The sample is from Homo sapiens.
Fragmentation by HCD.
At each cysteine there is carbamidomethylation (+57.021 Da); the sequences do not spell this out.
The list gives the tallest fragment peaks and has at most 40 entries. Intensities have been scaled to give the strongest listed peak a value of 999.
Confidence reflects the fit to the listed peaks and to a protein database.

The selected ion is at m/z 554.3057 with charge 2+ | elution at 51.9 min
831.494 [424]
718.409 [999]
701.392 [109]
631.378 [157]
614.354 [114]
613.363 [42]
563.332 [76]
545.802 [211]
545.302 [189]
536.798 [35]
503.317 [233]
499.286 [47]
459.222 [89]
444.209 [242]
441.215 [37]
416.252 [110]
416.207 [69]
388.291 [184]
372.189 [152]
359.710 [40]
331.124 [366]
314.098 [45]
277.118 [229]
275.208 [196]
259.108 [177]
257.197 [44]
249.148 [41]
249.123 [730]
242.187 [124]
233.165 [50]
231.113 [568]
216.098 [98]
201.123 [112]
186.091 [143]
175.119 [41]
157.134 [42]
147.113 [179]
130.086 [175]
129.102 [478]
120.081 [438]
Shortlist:
  EFLSQDLKK	99%
PTMs: none
Molecular formula: C50H82N12O16
Monoisotopic mass: 1106.5972 Da
Error: -0.3 ppm
Intensity explained: 83%
Bonds covered: 7 of 8
Source protein: Cyclin-dependent kinase 3 (CDK3, Q00526)
Position in protein: 81-89
Taxon: Homo sapiens
Precursor neutral mass: 1106.597 Da
Fragment matches:
831.494 [424] y7+
718.409 [999] y6+
701.392 [109] none
631.378 [157] y5+
614.354 [114] y5-NH3+
613.363 [42] y5-H2O+
563.332 [76] none
545.802 [211] p-H2O++ M+1
545.302 [189] p-H2O++
536.798 [35] none
503.317 [233] y4+
499.286 [47] none
459.222 [89] b4-H2O+
444.209 [242] int(LSQD)
441.215 [37] none
416.252 [110] y7++
416.207 [69] none
388.291 [184] y3+
372.189 [152] b3-H2O+
359.710 [40] y6++
331.124 [366] int(SQD)
314.098 [45] none
277.118 [229] b2+
275.208 [196] y2+
259.108 [177] b2-H2O+
257.197 [44] y2-H2O+
249.148 [41] none
249.123 [730] a2+
242.187 [124] int(LK)
233.165 [50] none
231.113 [568] none
216.098 [98] int(SQ)
201.123 [112] int(LS)
186.091 [143] none
175.119 [41] none
157.134 [42] none
147.113 [179] y1+
130.086 [175] y1-NH3+
129.102 [478] y1-H2O+
120.081 [438] imm F